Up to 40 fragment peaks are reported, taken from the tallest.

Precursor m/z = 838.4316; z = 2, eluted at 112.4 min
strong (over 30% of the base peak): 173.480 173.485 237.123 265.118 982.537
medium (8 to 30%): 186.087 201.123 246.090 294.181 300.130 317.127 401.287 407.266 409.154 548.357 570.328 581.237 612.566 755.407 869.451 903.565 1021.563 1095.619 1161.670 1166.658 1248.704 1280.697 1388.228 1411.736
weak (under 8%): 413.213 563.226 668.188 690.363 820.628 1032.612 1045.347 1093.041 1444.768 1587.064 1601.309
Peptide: TYMNAILNNAYLFK (prob. 0.99)
Mods: none
Chemical formula: C78H118N18O21S
Mass error: +2.8 ppm
Explained intensity: 55%
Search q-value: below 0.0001
Protein: Protein arginine N-methyltransferase 1 (PRMT1, A8IEF3)
Protein positions: 49-62
Observed mass: 1674.849 Da
Order not fixed by the main ion series: T1-Y2, N9-A10, F13-K14
Fragment matches: 237.123 [a2]; 982.537 [y8]; 265.118 [b2]; 1095.619 [y9]; 1280.697 [y11]; 570.328 [y4]; 869.451 [y7]; 246.090 [internal-MN]; 294.181 [y2]; 317.127 [internal-MNA]; 300.130 [internal-NNA]; 1166.658 [y10]; 407.266 [y3]; 581.237 [b5]; 755.407 [y6]; 186.087 [internal-NA]; 409.154 [internal-YMN]; 1411.736 [y12]; 413.213 [internal-LNNA]; 563.226 [b5-H2O]

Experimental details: The sample was prepared from Chlamydomonas reinhardtii. Sample details: material: soluble secretome of mating gametes; extract: SDS-PAGE gel slice, tryptic digest. The peptides result from digestion with trypsin. Instrument used: Orbitrap Fusion. Fragmentation used: HCD.